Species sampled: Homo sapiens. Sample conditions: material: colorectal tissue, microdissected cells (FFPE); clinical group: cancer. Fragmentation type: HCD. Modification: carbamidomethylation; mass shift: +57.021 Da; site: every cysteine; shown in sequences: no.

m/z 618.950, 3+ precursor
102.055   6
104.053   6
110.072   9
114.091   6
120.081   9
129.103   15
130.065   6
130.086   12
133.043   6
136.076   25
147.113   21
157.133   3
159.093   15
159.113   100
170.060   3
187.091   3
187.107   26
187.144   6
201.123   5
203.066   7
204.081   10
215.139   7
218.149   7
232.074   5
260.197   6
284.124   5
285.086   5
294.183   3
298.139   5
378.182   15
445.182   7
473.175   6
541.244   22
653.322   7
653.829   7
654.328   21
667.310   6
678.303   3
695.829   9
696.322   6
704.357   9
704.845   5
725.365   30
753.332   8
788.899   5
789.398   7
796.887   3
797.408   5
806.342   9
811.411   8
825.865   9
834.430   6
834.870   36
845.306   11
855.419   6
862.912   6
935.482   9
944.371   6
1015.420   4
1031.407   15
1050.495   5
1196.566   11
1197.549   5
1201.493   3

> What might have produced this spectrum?
SVYDGHGGEEVALYCAK - 99%

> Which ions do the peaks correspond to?
147.11 = y(1), 218.15 = y(2), 378.18 = y(3), 541.24 = y(4), 654.33 = y(5), 725.37 = y(6), 1196.57 = y(11), 667.31 = y(12) 2+, 695.83 = y(13) 2+, 753.33 = y(14) 2+, 834.87 = y(15) 2+, 187.11 = b(2), 1031.41 = b(10), 129.10 = y(1)-H2O, 130.09 = y(1)-NH3, 201.12 = y(2)-NH3, 825.87 = y(15)-H2O 2+, 159.11 = a(2), 204.08 = internal CA-CO, 232.07 = internal CA, 473.18 = internal YDGH, 102.06 = imm(E), 110.07 = imm(H), 133.04 = imm(C(cam)), 136.08 = imm(Y)

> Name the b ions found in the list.
b2 and b10.